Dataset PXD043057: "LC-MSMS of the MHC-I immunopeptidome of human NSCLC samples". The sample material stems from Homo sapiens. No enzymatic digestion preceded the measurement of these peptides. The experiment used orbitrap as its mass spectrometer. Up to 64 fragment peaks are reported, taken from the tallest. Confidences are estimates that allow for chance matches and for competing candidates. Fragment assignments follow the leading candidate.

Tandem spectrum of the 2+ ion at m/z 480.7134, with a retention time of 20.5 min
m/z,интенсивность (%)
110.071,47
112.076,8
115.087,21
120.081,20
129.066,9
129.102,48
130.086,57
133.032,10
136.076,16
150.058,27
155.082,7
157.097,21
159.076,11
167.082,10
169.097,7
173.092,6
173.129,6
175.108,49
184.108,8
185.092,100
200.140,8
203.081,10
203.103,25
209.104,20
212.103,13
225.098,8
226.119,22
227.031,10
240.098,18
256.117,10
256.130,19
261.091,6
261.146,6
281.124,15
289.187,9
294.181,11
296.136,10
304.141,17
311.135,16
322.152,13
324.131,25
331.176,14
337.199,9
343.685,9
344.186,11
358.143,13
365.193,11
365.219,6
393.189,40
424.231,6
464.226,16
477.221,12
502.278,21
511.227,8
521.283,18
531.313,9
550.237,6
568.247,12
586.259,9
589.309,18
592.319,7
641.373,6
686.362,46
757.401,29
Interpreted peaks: 150.058 [y1 +M], 586.259 [b6], 261.091 [y2-NH3], 358.143 [y3-NH3], 240.098 [b2-NH3], 311.135 [b3-NH3], 511.227 [b5-H2O], 568.247 [b6-H2O]
Candidate: QQANSGPQM
Est. probability: 0.90
Runners-up: none in contention
Modifications: none; Calculated mass: 959.4131 Da; Precursor error: -0.9 ppm; Intensity explained: 10%; Cleavages seen: 2 of 8; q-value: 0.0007; Measured neutral mass: 959.412 Da; Stretches of unproven order: Q1-G6, P7-Q8
Probable second peptide in the scan: TTAPSHAKF [z=2] - 203.103 [b2], 294.181 [y2], 365.219 [y3], 502.278 [y4], 589.309 [y5], 686.362 [y6], 757.401 [y7]